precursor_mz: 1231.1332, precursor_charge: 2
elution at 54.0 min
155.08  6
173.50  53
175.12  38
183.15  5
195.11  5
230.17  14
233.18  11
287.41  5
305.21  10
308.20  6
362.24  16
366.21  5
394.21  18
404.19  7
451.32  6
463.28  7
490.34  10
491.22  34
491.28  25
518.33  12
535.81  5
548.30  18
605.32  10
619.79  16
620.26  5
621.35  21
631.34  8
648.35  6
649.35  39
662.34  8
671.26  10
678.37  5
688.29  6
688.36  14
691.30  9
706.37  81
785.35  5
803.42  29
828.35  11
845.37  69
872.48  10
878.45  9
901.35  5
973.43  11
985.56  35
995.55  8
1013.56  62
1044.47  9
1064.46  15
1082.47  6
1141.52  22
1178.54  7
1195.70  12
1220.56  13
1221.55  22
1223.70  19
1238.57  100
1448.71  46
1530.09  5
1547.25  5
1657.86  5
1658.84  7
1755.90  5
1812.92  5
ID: [TMTpro]-GEGTGPPLPLPPAQPGAESGGDR
Chance of being right: 99%
Elemental formula: C100[13C]7H170N28[15N]2O36; Calculated monoisotopic mass: 2460.2570 Da; Precursor error: -2.1 ppm; Explained intensity: 81%; Backbone bonds with an ion: 17 of 22; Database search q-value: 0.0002; Taxon: Rattus norvegicus; Precursor neutral mass: 2460.252 Da
Fragment ions: 175.12 y1, 404.19 y4, 491.22 y5, 620.26 y6, 691.30 y7, 845.37 y9, 973.43 y10, 1044.47 y11, 1141.52 y12, 1238.57 y13, 619.79 y13++, 1448.71 y15, 1658.84 y17, 1755.90 y18, 878.45 y18++, 1812.92 y19, 362.24 b1, 491.28 b2, 548.30 b3, 649.35 b4, 706.37 b5, 803.42 b6, 1013.56 b8, 1223.70 b10, 828.35 y9-NH3, 1220.56 y13-H2O, 1221.55 y13-NH3, 631.34 b4-H2O, 688.36 b5-H2O, 995.55 b8-H2O, 463.28 a2, 621.35 a4, 678.37 a5, 985.56 a8, 1195.70 a10, 155.08 int. GP, 195.11 int. PP, 308.20 int. PPL, 394.21 int. PPAQ, 518.33 int. PPLPL, 305.21 intact tag

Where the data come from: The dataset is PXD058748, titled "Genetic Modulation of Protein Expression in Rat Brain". Sample: Rattus norvegicus. Experimental condition: material: whole brain. Digestion: trypsin. Spectra from Orbitrap Fusion, fragmentation method HCD.